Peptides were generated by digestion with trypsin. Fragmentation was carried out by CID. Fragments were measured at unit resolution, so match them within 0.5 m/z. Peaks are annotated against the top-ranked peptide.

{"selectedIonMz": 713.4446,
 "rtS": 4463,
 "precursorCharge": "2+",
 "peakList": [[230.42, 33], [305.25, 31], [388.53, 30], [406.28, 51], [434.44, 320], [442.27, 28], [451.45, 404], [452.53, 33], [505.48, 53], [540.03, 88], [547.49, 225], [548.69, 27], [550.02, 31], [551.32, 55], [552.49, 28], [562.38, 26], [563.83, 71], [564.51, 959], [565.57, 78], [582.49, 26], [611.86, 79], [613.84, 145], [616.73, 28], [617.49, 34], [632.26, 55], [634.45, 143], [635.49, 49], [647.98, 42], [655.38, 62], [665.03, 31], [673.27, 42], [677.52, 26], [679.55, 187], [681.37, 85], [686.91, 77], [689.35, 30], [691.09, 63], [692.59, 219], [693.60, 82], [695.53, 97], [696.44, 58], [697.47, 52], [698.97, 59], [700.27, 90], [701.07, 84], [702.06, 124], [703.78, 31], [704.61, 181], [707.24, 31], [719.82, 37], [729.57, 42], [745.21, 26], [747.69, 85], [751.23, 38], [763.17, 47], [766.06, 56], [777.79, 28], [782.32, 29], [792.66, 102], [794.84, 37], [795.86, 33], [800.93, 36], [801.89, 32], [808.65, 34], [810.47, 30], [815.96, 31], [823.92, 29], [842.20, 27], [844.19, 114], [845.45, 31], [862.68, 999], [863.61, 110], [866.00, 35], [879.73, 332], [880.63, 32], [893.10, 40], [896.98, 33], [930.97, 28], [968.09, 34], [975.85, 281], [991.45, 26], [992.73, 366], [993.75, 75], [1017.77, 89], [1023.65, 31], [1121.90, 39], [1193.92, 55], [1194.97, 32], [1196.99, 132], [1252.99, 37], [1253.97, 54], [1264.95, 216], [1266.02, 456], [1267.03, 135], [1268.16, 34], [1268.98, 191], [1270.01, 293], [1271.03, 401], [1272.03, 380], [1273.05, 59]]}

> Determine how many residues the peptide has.
Residues: 7.

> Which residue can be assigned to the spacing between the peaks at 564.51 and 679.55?
It works out to 115.04, which fits aspartate (D) (residue mass 115.03).

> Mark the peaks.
[(451.45, "y(1) +K[TMTpro]"), (564.51, "y(2) +L"), (679.55, "y(3) +D"), (792.66, "y(4) +L"), (879.73, "y(5) +S"), (992.73, "y(6) +I"), (434.44, "b(1) +[TMTpro]-E"), (547.49, "b(2) +I"), (634.45, "b(3) +S"), (747.69, "b(4) +L"), (862.68, "b(5) +D"), (975.85, "b(6) +L"), (729.57, "b(4)-H2O"), (704.61, "precursor-H2O++"), (452.53, "y(1) isotope"), (565.57, "y(2) isotope"), (635.49, "b(3) isotope"), (863.61, "b(5) isotope"), (880.63, "y(5) isotope"), (993.75, "y(6) isotope")]

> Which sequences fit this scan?
#1 [TMTpro]-EISLDLK[TMTpro], 0.95

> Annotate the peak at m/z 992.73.
m/z 992.73: y(6), the last 6 residues (ISLDLK), charge 1+.

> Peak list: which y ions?
y1, y2, y3, y4, y5 and y6.

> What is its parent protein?
Conserved oligomeric Golgi complex subunit 3 (COG3, Q96JB2), residues 634 to 640; it is shared, with other genes numbering 1.